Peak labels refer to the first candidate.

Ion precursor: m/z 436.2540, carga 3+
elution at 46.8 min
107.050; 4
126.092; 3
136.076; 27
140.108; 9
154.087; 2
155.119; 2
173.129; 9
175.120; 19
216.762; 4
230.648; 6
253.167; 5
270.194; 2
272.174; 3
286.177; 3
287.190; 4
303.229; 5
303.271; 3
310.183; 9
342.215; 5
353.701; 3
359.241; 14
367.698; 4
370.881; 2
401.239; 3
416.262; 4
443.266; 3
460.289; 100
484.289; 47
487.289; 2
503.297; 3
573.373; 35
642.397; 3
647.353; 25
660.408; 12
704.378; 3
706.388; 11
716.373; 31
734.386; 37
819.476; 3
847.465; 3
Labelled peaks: y1+ (175.120), y2+ (359.241), y3+ (460.289), y3++ (230.648), y4+ (573.373), y4++ (287.190), y5+ (660.408), b2+ (270.194), b4+ (484.289), b5+ (647.353), b6+ (734.386), b6++ (367.698), b7+ (847.465), y2-NH3+ (342.215), y3-NH3+ (443.266), y5-H2O+ (642.397), b2-NH3+ (253.167), b6-H2O+ (716.373), a6+ (706.388), a7+ (819.476), int(TK(prop)) (286.177), imm(Y) (136.076)
Peptide call: IRVDYSITK(prop)R - 90%
Mods: propionylation on K9
Chemical formula: C58H99N17O17
Backbone bonds with an ion: 7 of 9
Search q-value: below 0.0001
Species: Homo sapiens

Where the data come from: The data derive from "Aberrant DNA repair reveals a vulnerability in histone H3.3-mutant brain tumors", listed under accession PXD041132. Organism: Homo sapiens. The study asks how pediatric glioma histone H3.3 mutations (K27M, G34R, G34V) affect histone modifications alongside aberrant DNA repair. U2OS cells expressing SNAP-tagged wild-type or mutant H3.3 were extracted, and histone bands were profiled for post-translational modifications by label-free LC-MS/MS, with solvent blanks included. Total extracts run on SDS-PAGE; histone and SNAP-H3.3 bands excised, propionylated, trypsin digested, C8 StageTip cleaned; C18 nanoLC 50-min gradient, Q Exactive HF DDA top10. The protease here was trypsin. Setup: Q Exactive HF, HCD.